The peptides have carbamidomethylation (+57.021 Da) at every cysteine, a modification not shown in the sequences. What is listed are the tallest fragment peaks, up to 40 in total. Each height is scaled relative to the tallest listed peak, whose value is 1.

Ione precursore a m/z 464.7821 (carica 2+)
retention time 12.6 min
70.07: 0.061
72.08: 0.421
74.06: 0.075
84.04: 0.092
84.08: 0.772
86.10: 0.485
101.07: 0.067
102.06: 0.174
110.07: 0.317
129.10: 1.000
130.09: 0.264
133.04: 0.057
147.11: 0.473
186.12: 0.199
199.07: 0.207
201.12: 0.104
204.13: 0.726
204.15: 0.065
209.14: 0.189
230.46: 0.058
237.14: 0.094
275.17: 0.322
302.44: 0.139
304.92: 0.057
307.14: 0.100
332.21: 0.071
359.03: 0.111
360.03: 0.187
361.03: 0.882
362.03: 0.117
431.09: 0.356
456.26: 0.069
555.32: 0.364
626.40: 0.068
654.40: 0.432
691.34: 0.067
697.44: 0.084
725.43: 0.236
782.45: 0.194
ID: ARVQ[+0.9840]VVAGK (0.95)
Mods: deamidation on Q4; Elemental formula: C40H73N13O12; Calculated monoisotopic mass: 927.5502 Da; Error: -0.6 ppm; Explained intensity: 57%; Cleavages seen: 5 of 8; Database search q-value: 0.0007; Species: Homo sapiens; Precursor neutral mass: 927.550 Da
Peak identities:
- 147.11: y1
- 204.13: y2
- 275.17: y3
- 456.26: b4
- 555.32: b5
- 654.40: b6
- 725.43: b7
- 782.45: b8
- 129.10: y1-18
- 130.09: y1-17
- 186.12: y2-18
- 626.40: a6
- 72.08: imm(V)
- 84.08: imm(K-17)

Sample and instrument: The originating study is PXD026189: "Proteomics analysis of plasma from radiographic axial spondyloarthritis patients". The sample analysed here came from Homo sapiens. Experimental condition: material: depleted plasma; treatment: adalimumab; clinical group: axial spondyloarthritis, non-responder. Enzymatic digestion was performed using trypsin. MS instrument: Q Exactive HF.